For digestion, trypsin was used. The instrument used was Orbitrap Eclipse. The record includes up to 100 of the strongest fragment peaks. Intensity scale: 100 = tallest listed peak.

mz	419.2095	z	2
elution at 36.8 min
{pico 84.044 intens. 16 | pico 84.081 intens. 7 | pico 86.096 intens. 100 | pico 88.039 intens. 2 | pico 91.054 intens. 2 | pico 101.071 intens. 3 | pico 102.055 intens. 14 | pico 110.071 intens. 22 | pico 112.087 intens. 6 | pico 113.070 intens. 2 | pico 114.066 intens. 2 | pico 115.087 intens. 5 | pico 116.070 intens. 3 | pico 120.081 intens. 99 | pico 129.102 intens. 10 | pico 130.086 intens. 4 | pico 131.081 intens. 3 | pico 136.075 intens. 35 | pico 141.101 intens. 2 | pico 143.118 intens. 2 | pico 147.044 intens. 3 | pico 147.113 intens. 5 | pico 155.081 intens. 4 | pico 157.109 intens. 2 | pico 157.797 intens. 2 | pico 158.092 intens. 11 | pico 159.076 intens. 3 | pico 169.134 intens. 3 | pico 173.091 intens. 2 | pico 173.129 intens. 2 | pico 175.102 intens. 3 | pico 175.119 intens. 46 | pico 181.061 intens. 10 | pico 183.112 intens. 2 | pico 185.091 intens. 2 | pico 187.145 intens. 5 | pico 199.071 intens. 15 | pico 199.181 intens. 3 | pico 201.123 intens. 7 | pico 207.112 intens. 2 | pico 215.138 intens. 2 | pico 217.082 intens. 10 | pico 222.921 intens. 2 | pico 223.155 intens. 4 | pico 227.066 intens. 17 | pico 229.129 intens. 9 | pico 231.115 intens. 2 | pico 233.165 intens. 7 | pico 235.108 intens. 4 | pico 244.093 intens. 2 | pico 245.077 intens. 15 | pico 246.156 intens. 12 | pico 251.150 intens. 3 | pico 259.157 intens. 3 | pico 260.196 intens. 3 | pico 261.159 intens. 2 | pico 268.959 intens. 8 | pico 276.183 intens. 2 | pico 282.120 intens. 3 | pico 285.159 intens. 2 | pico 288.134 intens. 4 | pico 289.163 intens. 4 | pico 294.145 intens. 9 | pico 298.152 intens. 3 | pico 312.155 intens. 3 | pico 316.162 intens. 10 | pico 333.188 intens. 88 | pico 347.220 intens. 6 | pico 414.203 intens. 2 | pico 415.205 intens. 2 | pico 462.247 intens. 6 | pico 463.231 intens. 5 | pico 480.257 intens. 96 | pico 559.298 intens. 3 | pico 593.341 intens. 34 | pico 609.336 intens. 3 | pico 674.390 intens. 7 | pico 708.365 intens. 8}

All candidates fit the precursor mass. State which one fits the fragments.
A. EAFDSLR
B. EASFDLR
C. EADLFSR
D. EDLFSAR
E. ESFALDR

Option D. Matched b and y ion counts: 2 for A, 2 for B, 2 for C, 7 for D and 3 for E.

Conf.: 99%
Peak labels: 84.044 is immonium E-H2O, 86.096 is immonium L/I, 88.039 is immonium D, 102.055 is a1, 112.087 is immonium R-NH3, 120.081 is immonium F, 131.081 is int SA-CO, 157.109 is y1-H2O, 158.092 is y1-NH3, 159.076 is int SA, 175.119 is y1, 207.112 is int FS-CO, 217.082 is a2, 227.066 is b2-H2O, 229.129 is y2-NH3, 233.165 is int LF-CO, 235.108 is int FS, 245.077 is b2, 246.156 is y2, 261.159 is int LF, 316.162 is y3-NH3, 333.188 is y3, 462.247 is y4-H2O, 463.231 is y4-NH3, 480.257 is y4, 593.341 is y5, 708.365 is y6